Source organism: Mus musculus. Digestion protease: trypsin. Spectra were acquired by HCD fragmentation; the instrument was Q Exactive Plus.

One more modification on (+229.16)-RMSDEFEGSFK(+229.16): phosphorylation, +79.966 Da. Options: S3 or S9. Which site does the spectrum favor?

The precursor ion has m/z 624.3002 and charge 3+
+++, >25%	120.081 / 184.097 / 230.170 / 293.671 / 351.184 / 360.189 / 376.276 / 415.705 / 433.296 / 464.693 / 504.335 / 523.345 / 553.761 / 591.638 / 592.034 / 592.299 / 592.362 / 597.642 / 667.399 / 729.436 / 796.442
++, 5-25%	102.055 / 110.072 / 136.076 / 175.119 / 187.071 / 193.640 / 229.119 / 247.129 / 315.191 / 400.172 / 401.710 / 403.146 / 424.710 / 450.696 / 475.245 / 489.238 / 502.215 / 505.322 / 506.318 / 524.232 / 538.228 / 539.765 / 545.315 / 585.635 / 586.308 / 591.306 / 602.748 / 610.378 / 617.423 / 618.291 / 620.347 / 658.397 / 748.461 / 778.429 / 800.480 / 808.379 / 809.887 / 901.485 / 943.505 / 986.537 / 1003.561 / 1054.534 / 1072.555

The location is S3: (+229.16)-RMS(+79.97)DEFEGSFK(+229.16). Putting the modification on S3 matches b5²⁺ at 464.693, y4 at 667.399 and y5 at 796.442; putting it on S9 does not.

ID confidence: 99%
Identified fragments:
- 591.638: prec-H3PO4³⁺
- 351.184: b4-H3PO4²⁺
- 376.276: y1
- 667.399: y4
- 230.170: intact tag
- 120.081: imm F
- 592.362: y3-H2O
- 415.705: b5-H3PO4²⁺
- 523.345: y2
- 293.671: b3-H3PO4²⁺
- 796.442: y5
- 464.693: b5²⁺
- 553.761: b7-H3PO4²⁺
- 400.172: b4²⁺
- 610.378: y3
- 102.055: imm E
- 943.505: y6
- 489.238: b6-H3PO4²⁺
- 1072.555: y7
- 778.429: y5-H2O
- 602.748: b7²⁺
- 193.640: b1²⁺
- 187.071: internal-EG
- 1054.534: y7-H2O
- 538.228: b6²⁺
- 618.291: prec-H2O³⁺
- 506.318: y2-NH3